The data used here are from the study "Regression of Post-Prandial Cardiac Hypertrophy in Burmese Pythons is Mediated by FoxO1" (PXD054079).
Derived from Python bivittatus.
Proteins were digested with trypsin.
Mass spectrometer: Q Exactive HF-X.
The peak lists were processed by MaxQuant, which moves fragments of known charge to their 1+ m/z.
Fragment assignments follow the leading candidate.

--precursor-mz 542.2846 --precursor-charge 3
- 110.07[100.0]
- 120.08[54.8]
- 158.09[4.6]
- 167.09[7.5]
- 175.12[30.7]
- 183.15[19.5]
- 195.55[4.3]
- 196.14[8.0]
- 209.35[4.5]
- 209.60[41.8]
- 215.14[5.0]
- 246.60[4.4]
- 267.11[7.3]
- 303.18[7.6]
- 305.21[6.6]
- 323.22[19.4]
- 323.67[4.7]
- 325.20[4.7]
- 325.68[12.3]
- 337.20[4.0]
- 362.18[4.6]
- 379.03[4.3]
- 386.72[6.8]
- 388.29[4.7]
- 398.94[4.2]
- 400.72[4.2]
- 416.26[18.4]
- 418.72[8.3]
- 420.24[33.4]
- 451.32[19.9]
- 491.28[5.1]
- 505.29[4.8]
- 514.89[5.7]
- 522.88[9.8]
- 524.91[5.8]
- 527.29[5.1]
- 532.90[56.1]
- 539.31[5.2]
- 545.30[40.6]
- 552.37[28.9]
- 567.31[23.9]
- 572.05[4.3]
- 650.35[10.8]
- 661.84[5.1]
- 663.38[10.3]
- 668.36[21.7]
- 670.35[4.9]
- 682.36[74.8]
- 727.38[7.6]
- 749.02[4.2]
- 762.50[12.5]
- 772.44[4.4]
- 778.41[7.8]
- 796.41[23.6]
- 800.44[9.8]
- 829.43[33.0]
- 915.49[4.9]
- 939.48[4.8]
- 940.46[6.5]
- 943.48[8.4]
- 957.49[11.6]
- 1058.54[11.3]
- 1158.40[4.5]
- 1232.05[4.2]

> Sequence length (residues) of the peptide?
Residues: 10.

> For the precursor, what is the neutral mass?
Take the m/z, subtract 1.00728, multiply what remains by 3, and you get 1623.832 Da.

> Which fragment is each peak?
mz,ion
110.07,imm. H
682.36,y5+
120.08,imm. F
545.30,y4+
420.24,b1+
829.43,y6+
175.12,y1+
567.31,b2+
796.41,b4+
668.36,b3+
416.26,y3+
957.49,y7+
1058.54,y8+
650.35,b3-H2O+
943.48,b5+
778.41,b4-H2O+
303.18,y2+
267.11,HE internal
305.21,cleaved tag
940.46,y7-NH3+
539.31,a2+
661.84,b8++
527.29,y4-H2O+
915.49,a5+
939.48,y7-H2O+
158.09,y1-NH3+

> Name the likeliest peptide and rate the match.
[+304.2071]-DFTQFHELQR
P(correct): 99%